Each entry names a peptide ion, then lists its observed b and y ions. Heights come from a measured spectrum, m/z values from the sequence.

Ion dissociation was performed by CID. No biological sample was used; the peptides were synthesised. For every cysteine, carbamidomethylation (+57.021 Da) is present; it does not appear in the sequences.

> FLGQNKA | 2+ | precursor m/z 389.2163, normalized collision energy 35
218.150|1 (y2)
230.629|1 (y4 2+)
259.140|1 (y5 2+)
261.160|30 (b2)
315.682|1 (y6 2+)
318.181|2 (b3)
332.193|2 (y3)
344.692|5 (b6 2+)
446.240|1 (b4)
460.251|2 (y4)
517.273|100 (y5)
560.283|1 (b5)
630.357|6 (y6)
688.378|1 (b6)

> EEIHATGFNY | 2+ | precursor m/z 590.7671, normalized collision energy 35
182.081|21 (y1)
259.092|5 (b2)
296.124|61 (y2)
341.164|1 (b6 2+)
369.674|1 (b7 2+)
372.177|2 (b3)
405.182|1 (y7 2+)
443.193|13 (y3)
443.209|13 (b8 2+)
461.725|1 (y8 2+)
500.214|100 (y4)
500.230|100 (b9 2+)
509.235|11 (b4)
526.246|5 (y9 2+)
580.273|7 (b5)
601.262|6 (y5)
672.299|7 (y6)
681.320|23 (b6)
738.342|9 (b7)
809.358|8 (y7)
885.410|65 (b8)
922.442|9 (y8)
999.453|41 (b9)
1051.484|2 (y9)

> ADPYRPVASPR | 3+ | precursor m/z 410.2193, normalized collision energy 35
175.119|1 (y1)
187.071|9 (b2)
215.624|1 (y4 2+)
265.158|1 (y5 2+)
272.172|1 (y2)
284.124|1 (b3)
302.148|1 (b5 2+)
313.685|2 (y6 2+)
350.674|1 (b6 2+)
359.204|1 (y3)
391.735|2 (y7 2+)
400.208|2 (b7 2+)
430.241|1 (y4)
435.727|1 (b8 2+)
447.187|1 (b4)
473.267|1 (y8 2+)
479.243|1 (b9 2+)
521.793|100 (y9 2+)
527.769|1 (b10 2+)
529.309|1 (y5)
579.307|1 (y10 2+)
603.289|1 (b5)
626.362|1 (y6)
799.410|1 (b7)
957.479|1 (b9)

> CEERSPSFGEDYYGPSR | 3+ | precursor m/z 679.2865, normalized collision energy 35
262.151|2 (y2)
288.116|1 (b4 2+)
290.081|5 (b2)
290.148|5 (y5 2+)
331.632|1 (b5 2+)
359.204|18 (y3)
371.680|3 (y6 2+)
380.158|2 (b6 2+)
416.225|100 (y4)
419.123|3 (b3)
423.674|5 (b7 2+)
429.193|3 (y7 2+)
497.208|15 (b8 2+)
522.225|6 (y9 2+)
525.719|7 (b9 2+)
575.224|6 (b4)
579.289|90 (y5)
590.240|36 (b10 2+)
595.759|11 (y10 2+)
639.275|15 (y11 2+)
647.754|71 (b11 2+)
662.256|33 (b5)
687.802|1 (y12 2+)
729.286|58 (b12 2+)
731.318|5 (y13 2+)
742.352|34 (y6)
759.309|1 (b6)
809.368|3 (y14 2+)
810.817|66 (b13 2+)
839.328|23 (b14 2+)
846.341|12 (b7)
857.379|35 (y7)
873.890|20 (y15 2+)
931.370|3 (b16 2+)
938.411|2 (y16 2+)
986.421|9 (y8)
993.409|12 (b8)
1043.443|18 (y9)
1050.431|4 (b9)
1179.474|4 (b10)
1190.511|2 (y10)
1277.543|2 (y11)
1294.500|4 (b11)
1457.564|2 (b12)
1677.649|1 (b14)

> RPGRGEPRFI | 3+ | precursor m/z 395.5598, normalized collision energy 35
132.102|2 (y1)
234.146|8 (b4 2+)
254.161|12 (b2)
262.656|4 (b5 2+)
266.666|4 (y4 2+)
279.170|4 (y2)
311.183|2 (b3)
327.178|100 (b6 2+)
331.187|1 (y5 2+)
359.698|2 (y6 2+)
435.271|1 (y3)
437.748|1 (y7 2+)
453.754|3 (b8 2+)
466.259|4 (y8 2+)
467.284|2 (b4)
514.785|45 (y9 2+)
524.305|1 (b5)
532.324|71 (y4)
653.348|1 (b6)
661.367|1 (y5)
718.388|5 (y6)
750.401|1 (b7)
906.502|1 (b8)
931.511|1 (y8)

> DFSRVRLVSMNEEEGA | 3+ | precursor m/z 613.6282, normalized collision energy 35
263.103|1 (b2)
276.119|2 (y3)
303.156|1 (b5 2+)
350.135|1 (b3)
381.206|1 (b6 2+)
405.162|1 (y4)
487.283|9 (b8 2+)
506.236|4 (b4)
530.799|2 (b9 2+)
534.204|6 (y5)
596.319|16 (b10 2+)
605.304|5 (b5)
648.247|2 (y6)
653.340|5 (b11 2+)
667.324|1 (y12 2+)
717.862|10 (b12 2+)
745.375|2 (y13 2+)
761.405|2 (b6)
779.288|1 (y7)
782.383|44 (b13 2+)
788.891|3 (y14 2+)
846.904|100 (b14 2+)
862.425|1 (y15 2+)
866.320|4 (y8)
874.489|3 (b7)
875.415|46 (b15 2+)
965.388|1 (y9)
973.558|1 (b8)
1060.590|1 (b9)
1078.472|1 (y10)
1191.630|1 (b10)
1234.573|1 (y11)

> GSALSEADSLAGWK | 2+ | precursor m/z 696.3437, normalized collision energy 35
216.098|3 (b3)
329.182|11 (b4)
333.192|6 (y2)
390.214|33 (y3)
416.214|10 (b5)
424.219|1 (y8 2+)
461.251|28 (y4)
488.740|1 (y9 2+)
545.257|15 (b6)
574.335|9 (y5)
588.798|16 (y11 2+)
616.294|19 (b7)
624.317|10 (y12 2+)
661.367|28 (y6)
667.833|8 (y13 2+)
731.321|18 (b8)
776.394|50 (y7)
818.353|10 (b9)
847.431|65 (y8)
931.437|10 (b10)
976.473|43 (y9)
1002.474|33 (b11)
1059.495|8 (b12)
1063.505|100 (y10)
1176.589|9 (y11)
1245.575|43 (b13)
1247.627|2 (y12)

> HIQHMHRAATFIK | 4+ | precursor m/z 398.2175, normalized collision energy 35
147.113|13 (y1)
172.761|1 (b4 3+)
204.136|1 (y3 2+)
251.150|7 (b2)
258.638|20 (b4 2+)
260.197|3 (y2)
262.127|1 (b6 3+)
269.501|2 (y7 3+)
290.179|1 (y5 2+)
314.161|3 (b7 3+)
315.187|4 (y8 3+)
324.158|8 (b5 2+)
358.867|27 (y9 3+)
361.519|19 (b9 3+)
379.209|7 (b3)
403.748|2 (y7 2+)
404.554|4 (y10 3+)
407.265|10 (y3)
444.224|23 (b11 3+)
447.240|4 (y11 3+)
470.738|1 (b7 2+)
472.277|87 (y8 2+)
484.935|41 (y12 3+)
506.256|1 (b8 2+)
508.313|4 (y4)
516.268|28 (b4)
537.797|65 (y9 2+)
541.775|3 (b9 2+)
579.350|1 (y5)
592.299|23 (b10 2+)
606.327|9 (y10 2+)
647.308|2 (b5)
650.387|2 (y6)
665.833|100 (b11 2+)
670.356|1 (y11 2+)
722.375|1 (b12 2+)
784.367|1 (b6)
806.488|1 (y7)
943.547|1 (y8)